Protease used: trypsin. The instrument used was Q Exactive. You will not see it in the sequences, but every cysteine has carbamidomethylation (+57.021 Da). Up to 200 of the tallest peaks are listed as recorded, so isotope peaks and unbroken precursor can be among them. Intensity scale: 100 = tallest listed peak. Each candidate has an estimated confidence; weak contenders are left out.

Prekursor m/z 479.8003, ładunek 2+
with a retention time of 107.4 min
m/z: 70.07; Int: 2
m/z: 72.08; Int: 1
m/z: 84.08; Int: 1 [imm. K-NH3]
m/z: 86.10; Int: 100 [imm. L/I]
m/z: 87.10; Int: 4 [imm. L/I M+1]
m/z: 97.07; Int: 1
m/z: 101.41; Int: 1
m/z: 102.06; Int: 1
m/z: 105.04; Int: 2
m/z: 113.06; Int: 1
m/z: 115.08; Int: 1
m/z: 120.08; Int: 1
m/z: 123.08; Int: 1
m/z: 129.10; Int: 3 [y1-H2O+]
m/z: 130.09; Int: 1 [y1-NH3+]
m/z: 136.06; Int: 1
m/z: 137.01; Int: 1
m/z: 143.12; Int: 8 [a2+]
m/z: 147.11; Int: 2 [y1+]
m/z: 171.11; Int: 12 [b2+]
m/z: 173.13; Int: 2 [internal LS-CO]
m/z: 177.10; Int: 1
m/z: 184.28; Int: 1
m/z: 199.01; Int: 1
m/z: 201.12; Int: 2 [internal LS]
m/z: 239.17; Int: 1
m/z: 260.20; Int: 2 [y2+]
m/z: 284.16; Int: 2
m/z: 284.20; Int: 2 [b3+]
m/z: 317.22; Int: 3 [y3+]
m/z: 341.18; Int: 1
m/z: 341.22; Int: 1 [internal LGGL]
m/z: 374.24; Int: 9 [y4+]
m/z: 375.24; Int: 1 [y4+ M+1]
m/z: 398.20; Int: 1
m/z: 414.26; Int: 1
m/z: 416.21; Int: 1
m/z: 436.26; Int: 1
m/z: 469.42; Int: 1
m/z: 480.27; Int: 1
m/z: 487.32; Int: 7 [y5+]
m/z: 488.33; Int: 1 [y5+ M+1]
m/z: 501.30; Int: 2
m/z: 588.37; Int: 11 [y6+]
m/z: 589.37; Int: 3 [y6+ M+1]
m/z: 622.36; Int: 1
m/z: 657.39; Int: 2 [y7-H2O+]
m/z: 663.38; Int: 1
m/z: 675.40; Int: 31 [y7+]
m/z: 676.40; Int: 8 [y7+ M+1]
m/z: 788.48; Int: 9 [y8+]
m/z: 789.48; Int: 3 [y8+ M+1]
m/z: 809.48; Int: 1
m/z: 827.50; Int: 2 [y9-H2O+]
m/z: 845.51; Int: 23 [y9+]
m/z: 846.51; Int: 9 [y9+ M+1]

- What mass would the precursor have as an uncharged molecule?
  By the relation M = (m/z − 1.00728) × 2, M is 957.586 Da.

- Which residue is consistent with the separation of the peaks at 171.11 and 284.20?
  They sit 113.09 apart, and that matches leucine or isoleucine (L/I) (residue mass 113.08).

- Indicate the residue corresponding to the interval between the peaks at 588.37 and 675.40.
  The residue mass of serine (S) is 87.03, which matches the gap of 87.03.

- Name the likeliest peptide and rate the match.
  LGLSTLGGLK
Assignment confidence: 0.99

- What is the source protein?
  TPD52 like 2 (TPD52L2, A0A1D5QXB8, Macaca mulatta), residues 227 to 236 (not unique: other genes encoding it, 1).